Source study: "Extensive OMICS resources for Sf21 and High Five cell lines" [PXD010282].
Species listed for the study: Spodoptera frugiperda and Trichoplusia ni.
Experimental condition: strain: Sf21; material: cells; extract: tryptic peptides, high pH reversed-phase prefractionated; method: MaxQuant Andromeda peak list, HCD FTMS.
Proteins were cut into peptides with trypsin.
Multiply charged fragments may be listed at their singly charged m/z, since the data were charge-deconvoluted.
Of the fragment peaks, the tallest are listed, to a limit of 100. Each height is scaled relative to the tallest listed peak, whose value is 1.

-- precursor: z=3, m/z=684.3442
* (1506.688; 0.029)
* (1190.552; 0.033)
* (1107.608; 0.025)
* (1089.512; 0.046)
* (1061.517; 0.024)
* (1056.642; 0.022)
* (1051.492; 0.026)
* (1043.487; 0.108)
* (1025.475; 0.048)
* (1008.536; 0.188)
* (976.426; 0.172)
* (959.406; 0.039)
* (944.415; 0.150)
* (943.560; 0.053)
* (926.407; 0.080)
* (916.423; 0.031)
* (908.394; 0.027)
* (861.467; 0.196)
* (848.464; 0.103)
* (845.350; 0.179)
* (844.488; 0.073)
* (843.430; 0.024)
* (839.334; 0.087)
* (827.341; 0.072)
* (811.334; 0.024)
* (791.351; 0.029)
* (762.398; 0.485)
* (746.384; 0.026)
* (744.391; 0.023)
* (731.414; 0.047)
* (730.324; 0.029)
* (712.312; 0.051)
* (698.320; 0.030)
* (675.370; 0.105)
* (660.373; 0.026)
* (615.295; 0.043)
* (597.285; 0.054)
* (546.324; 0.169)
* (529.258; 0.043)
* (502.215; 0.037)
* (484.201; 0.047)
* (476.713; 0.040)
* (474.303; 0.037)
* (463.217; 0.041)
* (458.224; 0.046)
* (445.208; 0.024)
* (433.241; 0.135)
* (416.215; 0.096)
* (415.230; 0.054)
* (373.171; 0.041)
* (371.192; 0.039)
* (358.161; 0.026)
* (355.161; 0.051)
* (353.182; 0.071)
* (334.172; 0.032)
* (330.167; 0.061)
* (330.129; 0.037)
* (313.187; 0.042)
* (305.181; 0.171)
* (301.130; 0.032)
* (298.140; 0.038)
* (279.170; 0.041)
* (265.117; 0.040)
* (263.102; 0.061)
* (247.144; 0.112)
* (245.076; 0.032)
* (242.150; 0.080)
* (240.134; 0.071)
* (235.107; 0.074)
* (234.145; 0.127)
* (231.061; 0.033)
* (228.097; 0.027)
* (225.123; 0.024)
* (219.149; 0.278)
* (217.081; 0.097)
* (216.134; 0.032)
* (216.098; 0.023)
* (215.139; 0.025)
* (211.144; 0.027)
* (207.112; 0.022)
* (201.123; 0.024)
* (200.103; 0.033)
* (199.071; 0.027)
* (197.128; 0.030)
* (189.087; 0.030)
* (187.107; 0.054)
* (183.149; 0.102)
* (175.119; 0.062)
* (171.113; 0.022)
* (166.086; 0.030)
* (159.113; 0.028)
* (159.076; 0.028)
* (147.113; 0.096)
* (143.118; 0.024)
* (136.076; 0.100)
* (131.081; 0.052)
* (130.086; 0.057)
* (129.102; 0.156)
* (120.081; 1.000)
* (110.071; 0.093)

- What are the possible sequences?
  EKDEIDDVVFVSEIQASK, probability 99%

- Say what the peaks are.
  {"F immonium": 120.081, "y1-18": 129.102, "y1-17": 130.086, "int(AS-28)": 131.081, "y1": 147.113, "int(AS)": 159.076, "int(VS-28)": 159.113, "int(VS)": 187.107, "int(SE-28)": 189.087, "int(SE-18)": 199.071, "int(QA)": 200.103, "y2-18": 216.134, "int(SE)": 217.081, "int(VF-28)": 219.149, "int(DD)": 231.061, "y2": 234.145, "b2-18": 240.134, "int(IQ)": 242.150, "int(DE)": 245.076, "int(VF)": 247.144, "y3": 305.181, "int(IQA)": 313.187, "int(DDV)": 330.129, "int(SEI)": 330.167, "int(EIQ-18)": 353.182, "b3-18": 355.161, "int(DEI)": 358.161, "int(EIQ)": 371.192, "b3": 373.171, "y4-18": 415.230, "y4-17": 416.215, "y4": 433.241, "int(SEIQ)": 458.224, "int(FVSE)": 463.217, "b4-18": 484.201, "b4": 502.215, "y5": 546.324, "b5-18": 597.285, "b5": 615.295, "y6": 675.370, "b6-18": 712.312, "b6": 730.324, "y7-18": 744.391, "y7": 762.398, "b7-18": 827.341, "b7": 845.350, "y8": 861.467, "a8": 916.423, "b8-18": 926.407, "b8": 944.415, "y9": 1008.536, "b9-18": 1025.475, "b9": 1043.487, "y10": 1107.608, "b10": 1190.552}

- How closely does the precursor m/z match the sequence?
  The calculated value is m/z 684.3442, and the resulting error is +0.1 ppm.

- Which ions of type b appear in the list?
  b3, b4, b5, b6, b7, b8, b9 and b10.

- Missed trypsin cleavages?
  Yes: after K2 (1 in all).

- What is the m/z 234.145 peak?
  The peak at m/z 234.145 is y2: the last 2 residues (SK), charge 1+.